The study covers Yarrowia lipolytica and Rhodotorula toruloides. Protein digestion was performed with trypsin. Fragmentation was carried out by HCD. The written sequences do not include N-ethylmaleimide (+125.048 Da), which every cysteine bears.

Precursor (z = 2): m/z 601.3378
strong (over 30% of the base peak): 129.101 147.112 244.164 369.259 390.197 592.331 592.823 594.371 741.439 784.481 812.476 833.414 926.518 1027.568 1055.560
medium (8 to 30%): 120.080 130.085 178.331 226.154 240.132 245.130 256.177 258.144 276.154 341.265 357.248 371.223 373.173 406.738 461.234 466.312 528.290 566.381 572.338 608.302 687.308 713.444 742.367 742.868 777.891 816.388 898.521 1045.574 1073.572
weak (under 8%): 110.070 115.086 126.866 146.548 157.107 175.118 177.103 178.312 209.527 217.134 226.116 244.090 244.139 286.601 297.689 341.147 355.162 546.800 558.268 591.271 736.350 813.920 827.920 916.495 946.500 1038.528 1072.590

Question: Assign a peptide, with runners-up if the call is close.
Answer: RVLPQFANEK, probability 99%

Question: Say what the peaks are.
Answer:
immonium F: 120.080
y1-H2O: 129.101
y1-NH3: 130.085
y1: 147.112
int. PQ: 226.116
b2: 256.177
y2-H2O: 258.144
y2: 276.154
b5++: 297.689
a3: 341.265
b3: 369.259
b6++: 371.223
y3-NH3: 373.173
y3: 390.197
b7++: 406.738
y4: 461.234
b4: 466.312
b9++: 528.290
int. PQFAN: 558.268
y5-NH3: 591.271
precursor-H2O++: 592.331
precursor-NH3++: 592.823
b5: 594.371
y5: 608.302
int. PQFANE: 687.308
a6: 713.444
b6: 741.439
a7: 784.481
b7: 812.476
y7-NH3: 816.388
y7: 833.414
a8: 898.521
b8: 926.518
y8: 946.500
a9: 1027.568
b9-NH3: 1038.528
y9: 1045.574
b9: 1055.560

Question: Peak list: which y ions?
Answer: y1, y2, y3, y4, y5, y7, y8 and y9.

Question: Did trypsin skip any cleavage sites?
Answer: Missed sites: 1, after R1.

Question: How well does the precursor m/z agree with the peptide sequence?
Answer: The calculated m/z is 601.3380, so the error is -0.4 ppm.

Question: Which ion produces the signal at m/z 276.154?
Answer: What appears at m/z 276.154 is y2, namely the last 2 residues (EK), charge 1+.